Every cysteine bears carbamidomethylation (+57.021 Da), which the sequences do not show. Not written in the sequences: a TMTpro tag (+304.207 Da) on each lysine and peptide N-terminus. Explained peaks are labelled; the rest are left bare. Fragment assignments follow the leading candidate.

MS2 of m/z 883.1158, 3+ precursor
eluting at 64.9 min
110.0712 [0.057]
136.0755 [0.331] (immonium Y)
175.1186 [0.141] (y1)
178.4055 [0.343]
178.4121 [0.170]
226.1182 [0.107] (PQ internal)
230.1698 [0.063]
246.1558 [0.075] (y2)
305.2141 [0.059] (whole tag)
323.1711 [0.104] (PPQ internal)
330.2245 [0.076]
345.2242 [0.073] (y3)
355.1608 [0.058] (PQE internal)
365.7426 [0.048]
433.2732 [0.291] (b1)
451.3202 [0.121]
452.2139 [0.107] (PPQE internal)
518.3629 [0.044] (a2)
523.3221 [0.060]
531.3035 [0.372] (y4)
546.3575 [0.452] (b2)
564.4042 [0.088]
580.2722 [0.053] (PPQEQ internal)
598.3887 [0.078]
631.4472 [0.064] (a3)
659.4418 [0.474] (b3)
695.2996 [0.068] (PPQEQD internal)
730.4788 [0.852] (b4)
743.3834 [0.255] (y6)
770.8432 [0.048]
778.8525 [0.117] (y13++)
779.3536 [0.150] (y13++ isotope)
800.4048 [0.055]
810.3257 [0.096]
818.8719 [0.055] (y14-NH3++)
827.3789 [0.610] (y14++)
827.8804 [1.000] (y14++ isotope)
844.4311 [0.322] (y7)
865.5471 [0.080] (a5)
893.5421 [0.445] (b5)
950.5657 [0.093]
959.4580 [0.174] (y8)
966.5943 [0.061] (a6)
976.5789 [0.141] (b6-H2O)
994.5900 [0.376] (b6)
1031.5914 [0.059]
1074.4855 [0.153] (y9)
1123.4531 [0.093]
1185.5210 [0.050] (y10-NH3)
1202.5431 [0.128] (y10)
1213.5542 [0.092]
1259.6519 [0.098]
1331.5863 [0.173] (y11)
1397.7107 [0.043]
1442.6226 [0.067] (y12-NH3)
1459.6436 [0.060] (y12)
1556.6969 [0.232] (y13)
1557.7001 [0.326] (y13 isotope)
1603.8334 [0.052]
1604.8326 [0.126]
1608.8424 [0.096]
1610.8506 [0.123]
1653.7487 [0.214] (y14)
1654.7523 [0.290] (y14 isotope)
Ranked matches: {"QLLAYTPPQEQDDTPDWVAR": "99%"}
Mods: only the fixed ones
Share of listed intensity explained: 81%
Bonds covered: 18 of 19
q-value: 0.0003
Protein match: Amidophosphoribosyltransferase (PPAT, Q06203)
Protein's organism: Homo sapiens
Residues whose order the peaks leave open: P15-D16

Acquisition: The sample derives from Homo sapiens. Experimental condition: strain: HCT116; material: cell lysate; extract: soluble fraction after 48-58 °C heat gradient; multiplexed treatments: water control, O-acetyl-ADP-ribose, ADP-ribose, nicotinamide, NAD, AMP (1 mM each). The proteins were cleaved with trypsin. Spectra were recorded on Orbitrap Fusion Lumos using HCD fragmentation.